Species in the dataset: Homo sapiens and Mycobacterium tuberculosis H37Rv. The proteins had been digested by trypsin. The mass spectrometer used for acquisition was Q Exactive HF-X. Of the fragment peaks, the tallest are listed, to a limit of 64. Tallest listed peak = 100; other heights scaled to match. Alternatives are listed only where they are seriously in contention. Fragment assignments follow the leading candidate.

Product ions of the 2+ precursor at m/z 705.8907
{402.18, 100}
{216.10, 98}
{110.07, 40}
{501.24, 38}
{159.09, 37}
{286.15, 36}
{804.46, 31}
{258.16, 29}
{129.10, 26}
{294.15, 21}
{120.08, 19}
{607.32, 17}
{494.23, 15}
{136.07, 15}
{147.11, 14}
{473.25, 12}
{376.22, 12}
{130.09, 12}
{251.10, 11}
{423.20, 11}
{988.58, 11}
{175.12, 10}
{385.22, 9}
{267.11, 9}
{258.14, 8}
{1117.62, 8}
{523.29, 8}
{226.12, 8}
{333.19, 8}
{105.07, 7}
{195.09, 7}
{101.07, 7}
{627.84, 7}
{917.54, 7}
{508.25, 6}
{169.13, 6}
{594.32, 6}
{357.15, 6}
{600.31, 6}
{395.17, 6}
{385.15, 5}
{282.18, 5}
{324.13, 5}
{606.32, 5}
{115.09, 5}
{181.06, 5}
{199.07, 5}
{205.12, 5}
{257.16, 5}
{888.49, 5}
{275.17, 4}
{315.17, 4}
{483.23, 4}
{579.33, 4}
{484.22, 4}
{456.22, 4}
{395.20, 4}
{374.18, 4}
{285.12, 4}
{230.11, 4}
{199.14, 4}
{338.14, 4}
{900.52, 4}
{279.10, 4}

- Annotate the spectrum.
  101.07 -> imm. Q, 110.07 -> imm. H, 120.08 -> imm. F, 129.10 -> a(2), 130.09 -> y(1)-NH3, 147.11 -> y(1), 257.16 -> y(2)-H2O, 258.14 -> y(2)-NH3, 275.17 -> y(2), 282.18 -> internal ALP, 294.15 -> b(3), 324.13 -> internal GHE, 338.14 -> internal HEA, 376.22 -> y(3), 395.17 -> internal GHEA, 395.20 -> a(4), 423.20 -> b(4), 494.23 -> b(5), 523.29 -> y(4), 579.33 -> a(6), 594.32 -> y(5), 607.32 -> b(6), 627.84 -> y(11)++, 804.46 -> y(7), 888.49 -> b(9), 900.52 -> y(8)-NH3, 917.54 -> y(8), 988.58 -> y(9), 1117.62 -> y(10)

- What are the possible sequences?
  * VGHEALPLAFTQK [99%]